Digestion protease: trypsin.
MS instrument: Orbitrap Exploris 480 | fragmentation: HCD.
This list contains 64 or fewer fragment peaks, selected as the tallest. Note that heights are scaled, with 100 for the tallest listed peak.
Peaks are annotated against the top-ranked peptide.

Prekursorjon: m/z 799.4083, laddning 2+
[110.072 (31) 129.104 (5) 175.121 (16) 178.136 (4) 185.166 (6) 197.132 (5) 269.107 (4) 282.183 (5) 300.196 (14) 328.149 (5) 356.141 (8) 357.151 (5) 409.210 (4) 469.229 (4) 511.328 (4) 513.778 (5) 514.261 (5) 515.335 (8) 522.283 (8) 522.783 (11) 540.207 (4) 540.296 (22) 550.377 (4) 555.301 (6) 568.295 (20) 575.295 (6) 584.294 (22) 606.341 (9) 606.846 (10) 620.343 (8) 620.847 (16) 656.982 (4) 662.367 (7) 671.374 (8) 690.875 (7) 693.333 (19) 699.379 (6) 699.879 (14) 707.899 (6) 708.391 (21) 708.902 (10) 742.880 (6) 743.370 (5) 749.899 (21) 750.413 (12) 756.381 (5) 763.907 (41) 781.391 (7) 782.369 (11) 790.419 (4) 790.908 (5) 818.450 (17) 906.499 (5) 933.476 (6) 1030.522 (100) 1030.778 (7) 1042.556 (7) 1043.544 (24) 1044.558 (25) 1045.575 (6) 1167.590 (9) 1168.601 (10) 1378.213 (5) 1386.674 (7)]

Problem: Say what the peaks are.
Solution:
175.12,y1+
515.34,y5+
818.45,y8+
933.48,y9+
1030.52,y10+
1167.59,y11+
584.29,y11++
693.33,y13++
742.88,y14++
300.20,b3+
568.30,b5+
575.30,y11-H2O++
282.18,b3-H2O+
185.17,a2+
790.42,precursor-H2O++
790.91,precursor-NH3++
356.14,internal SMH
110.07,immonium H
1168.60,y11+ iso1

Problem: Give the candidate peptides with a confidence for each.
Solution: {"LVSMHPDSSEAGVIR": "99%"}